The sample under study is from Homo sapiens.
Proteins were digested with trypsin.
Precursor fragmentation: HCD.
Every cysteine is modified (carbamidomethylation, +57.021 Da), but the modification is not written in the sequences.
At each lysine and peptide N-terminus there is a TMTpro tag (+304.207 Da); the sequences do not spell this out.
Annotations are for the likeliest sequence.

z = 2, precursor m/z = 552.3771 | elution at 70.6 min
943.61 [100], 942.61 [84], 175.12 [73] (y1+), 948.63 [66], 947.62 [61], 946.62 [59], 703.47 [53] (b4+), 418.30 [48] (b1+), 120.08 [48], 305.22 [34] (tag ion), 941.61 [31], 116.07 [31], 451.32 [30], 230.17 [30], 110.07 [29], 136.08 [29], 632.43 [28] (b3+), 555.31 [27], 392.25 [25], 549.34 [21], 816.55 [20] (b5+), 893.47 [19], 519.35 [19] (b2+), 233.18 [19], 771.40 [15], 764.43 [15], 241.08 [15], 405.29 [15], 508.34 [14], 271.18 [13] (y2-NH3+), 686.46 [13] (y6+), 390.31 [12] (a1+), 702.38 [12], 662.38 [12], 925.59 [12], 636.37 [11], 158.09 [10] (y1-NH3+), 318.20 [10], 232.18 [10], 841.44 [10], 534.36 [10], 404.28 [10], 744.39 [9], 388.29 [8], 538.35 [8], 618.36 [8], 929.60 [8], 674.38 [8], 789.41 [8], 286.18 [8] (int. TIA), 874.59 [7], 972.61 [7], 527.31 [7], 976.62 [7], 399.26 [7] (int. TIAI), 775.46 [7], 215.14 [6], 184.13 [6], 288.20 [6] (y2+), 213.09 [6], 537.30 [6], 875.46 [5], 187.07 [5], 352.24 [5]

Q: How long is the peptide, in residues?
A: 7 residues.

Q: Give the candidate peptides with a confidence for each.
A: LTIAILR
Match confidence: 0.85
Not ruled out: LTLALLR [0.10]

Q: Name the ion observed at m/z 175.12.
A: m/z 175.12 is y1+: the last residue (R), charge 1+.

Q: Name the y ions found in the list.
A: y1, y2 and y6.

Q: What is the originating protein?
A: E3 ubiquitin-protein ligase RNF123 (RNF123, Q5XPI4), residues 407 to 413; number of other genes with the same peptide: 1.

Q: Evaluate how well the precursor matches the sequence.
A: That is an error of -0.2 ppm, since the calculated m/z is 552.3772.